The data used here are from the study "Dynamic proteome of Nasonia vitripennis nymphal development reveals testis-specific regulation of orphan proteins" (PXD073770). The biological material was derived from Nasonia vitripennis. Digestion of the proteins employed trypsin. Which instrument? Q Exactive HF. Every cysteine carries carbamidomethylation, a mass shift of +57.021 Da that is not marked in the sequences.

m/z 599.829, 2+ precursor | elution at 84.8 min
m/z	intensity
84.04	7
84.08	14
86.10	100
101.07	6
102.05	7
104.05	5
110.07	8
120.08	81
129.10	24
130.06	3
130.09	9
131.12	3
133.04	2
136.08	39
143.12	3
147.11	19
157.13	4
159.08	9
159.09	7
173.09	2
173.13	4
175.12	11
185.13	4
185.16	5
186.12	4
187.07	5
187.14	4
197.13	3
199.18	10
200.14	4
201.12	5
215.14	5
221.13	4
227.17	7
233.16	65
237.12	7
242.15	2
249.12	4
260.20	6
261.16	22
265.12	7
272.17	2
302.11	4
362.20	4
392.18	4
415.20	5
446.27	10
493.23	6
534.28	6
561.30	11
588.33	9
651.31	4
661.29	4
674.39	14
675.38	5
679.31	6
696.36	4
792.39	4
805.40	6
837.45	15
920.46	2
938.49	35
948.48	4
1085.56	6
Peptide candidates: {"LFTYLDWIK": "99%"}
Mods: none
Formula: C61H87N11O14
Matched intensity: 74%
Backbone bonds with an ion: 8 of 8
Protein: Peptidase S1 domain-containing protein (100679104, A0A7M7IYP1)
Position in protein: 235-243
Precursor neutral mass: 1197.643 Da
Order not fixed by the main ion series: none
Peak identities:
147.11: y1
260.20: y2
446.27: y3
561.30: y4
674.39: y5
837.45: y6
938.49: y7
1085.56: y8
261.16: b2
362.20: b3
129.10: y1-H2O
130.09: y1-NH3
534.28: y8-H2O^2
233.16: a2
221.13: int(FT-CO)
237.12: int(TY-CO)
249.12: int(FT)
265.12: int(TY)
302.11: int(DW)
392.18: int(YLD)
415.20: int(LDW)
493.23: int(TYLD)
84.08: immonium K-NH3
86.10: immonium L/I
120.08: immonium F
136.08: immonium Y
159.09: immonium W